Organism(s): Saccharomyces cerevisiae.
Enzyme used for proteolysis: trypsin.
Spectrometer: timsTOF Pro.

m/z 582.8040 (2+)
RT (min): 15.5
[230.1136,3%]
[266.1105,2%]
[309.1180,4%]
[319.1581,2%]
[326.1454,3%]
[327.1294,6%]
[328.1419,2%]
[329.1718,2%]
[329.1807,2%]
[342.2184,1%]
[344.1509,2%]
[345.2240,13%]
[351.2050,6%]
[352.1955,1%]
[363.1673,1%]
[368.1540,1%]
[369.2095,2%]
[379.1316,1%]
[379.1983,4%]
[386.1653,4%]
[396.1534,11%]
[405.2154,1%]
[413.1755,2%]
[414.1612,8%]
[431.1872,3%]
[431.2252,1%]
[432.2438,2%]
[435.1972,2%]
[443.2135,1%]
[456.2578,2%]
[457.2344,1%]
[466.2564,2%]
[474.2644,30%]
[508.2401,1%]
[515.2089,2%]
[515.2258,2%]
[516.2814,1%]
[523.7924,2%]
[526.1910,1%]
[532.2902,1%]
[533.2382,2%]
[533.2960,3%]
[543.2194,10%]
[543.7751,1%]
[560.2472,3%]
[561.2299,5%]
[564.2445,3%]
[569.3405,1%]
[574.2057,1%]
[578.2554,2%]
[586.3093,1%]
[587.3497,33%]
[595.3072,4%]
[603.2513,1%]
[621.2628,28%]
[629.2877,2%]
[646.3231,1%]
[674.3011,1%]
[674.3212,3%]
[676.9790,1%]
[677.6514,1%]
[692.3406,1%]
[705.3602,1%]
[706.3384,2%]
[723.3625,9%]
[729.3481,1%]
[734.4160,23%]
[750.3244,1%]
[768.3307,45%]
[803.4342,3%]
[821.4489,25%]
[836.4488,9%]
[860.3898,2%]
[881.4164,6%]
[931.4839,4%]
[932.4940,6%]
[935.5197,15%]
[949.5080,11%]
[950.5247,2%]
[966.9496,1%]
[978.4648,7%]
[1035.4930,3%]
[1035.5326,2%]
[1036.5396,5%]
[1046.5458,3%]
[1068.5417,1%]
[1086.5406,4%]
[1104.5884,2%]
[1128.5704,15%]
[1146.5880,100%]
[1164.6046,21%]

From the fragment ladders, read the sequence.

The precursor m/z of 582.8040 at charge 2+ translates to a neutral mass of 1163.593 Da.

y series from the C-terminal end, starting value H2O + H+ (19.018):
y? 345.2240: +326.2062 = an unassigned stretch
y? 474.2644: +129.0404 = E
y? 587.3497: +113.0853 = L/I
y? 734.4160: +147.0663 = F
y? 821.4489: +87.0329 = S
y? 949.5080: +128.0591 = Q
y? 1036.5396: +87.0316 = S
MH+ - last y ion: 128.06 = Q

The b-ion series, read from the N-terminus, with a start of 1.007 (one proton):
b? 431.1872: +430.1799 = an unassigned stretch
b? 578.2554: +147.0682 = F

Reading, N- to C-terminus: QSQSFLE[326.2062 Da] (unresolved stretches are given as masses). I and L are not distinguished.

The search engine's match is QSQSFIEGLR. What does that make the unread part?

The gap of 326.2062 is GLR, calculated 326.207.
The whole peptide comes to 1163.593 Da, against 1163.593 measured.

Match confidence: 0.99
Identified fragments:
- 587.35: y5
- 474.26: y4
- 821.45: y7
- 734.42: y6
- 1164.60: precursor
- 345.22: y3
- 949.51: y8
- 414.16: b4-NH3
- 327.13: b3-NH3
- 1036.54: y9
- 561.23: b5-NH3
- 803.43: y7-H2O
- 326.15: b3-H2O
- 560.25: b5-H2O
- 431.19: b4
- 578.26: b5
- 456.26: y4-H2O
- 466.26: y8-H2O++
- 413.18: b4-H2O
- 457.23: y4-NH3
- 569.34: y5-H2O
- 363.17: int(QSF)